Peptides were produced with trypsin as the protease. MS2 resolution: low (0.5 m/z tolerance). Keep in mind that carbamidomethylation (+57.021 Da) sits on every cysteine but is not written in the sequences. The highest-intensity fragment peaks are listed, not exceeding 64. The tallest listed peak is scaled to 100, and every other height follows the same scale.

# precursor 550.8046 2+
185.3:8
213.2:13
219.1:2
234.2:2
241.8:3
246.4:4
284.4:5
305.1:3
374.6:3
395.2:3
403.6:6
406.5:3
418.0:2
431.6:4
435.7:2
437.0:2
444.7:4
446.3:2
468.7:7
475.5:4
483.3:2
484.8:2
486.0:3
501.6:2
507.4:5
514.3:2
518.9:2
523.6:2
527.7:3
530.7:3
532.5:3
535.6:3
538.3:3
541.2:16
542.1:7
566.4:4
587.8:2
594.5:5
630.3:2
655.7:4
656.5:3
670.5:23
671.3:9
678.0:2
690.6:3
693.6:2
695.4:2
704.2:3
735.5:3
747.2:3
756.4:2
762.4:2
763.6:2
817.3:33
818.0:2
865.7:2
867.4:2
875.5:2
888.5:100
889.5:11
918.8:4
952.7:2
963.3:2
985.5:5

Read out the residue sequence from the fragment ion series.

The precursor's neutral mass is 1099.595 Da, given m/z 550.8046 and charge 2+.

y-ion ladder, read starting at the C-terminus, from H2O plus a proton (19.018):
y2 234.2: +215.2 = a gap (could be K/Q + S, or N + T, in either order)
y3 305.1: +70.9 = A
y4 406.5: +101.4 = T
y5 507.4: +100.9 = T
y6 670.5: +163.1 = Y
y7 817.3: +146.8 = F
y8 888.5: +71.2 = A
Subtract the last y ion from the whole peptide (MH+): 212.1 = a gap (could be D + P, or L/I + V, in either order)

b ions: N-terminus first, starting mass one proton (1.007):
b2 213.2: +212.2 = a gap (could be D + P, or L/I + V, in either order)
b3 284.4: +71.2 = A
b5 594.5: +310.1 = a gap (could be F + Y, or M(+15.99) + Y, in either order)
b6 695.4: +100.9 = T

The steps fix {212.2}AFYTTA{215.2}, where a mass stands for residues that they leave open.

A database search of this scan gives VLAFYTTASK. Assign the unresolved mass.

Gap 212.2 -> VL (212.152)
Gap 215.2 -> SK (215.127)
Calculated mass 1099.591 Da; observed 1099.595 Da.

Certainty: confident
Fragment assignments:
185.3: a2
213.2: b2
234.2: y2
284.4: b3
305.1: y3
406.5: y4
507.4: y5
566.4: a5
594.5: b5
670.5: y6
695.4: b6
817.3: y7
888.5: y8
889.5: y8 iso1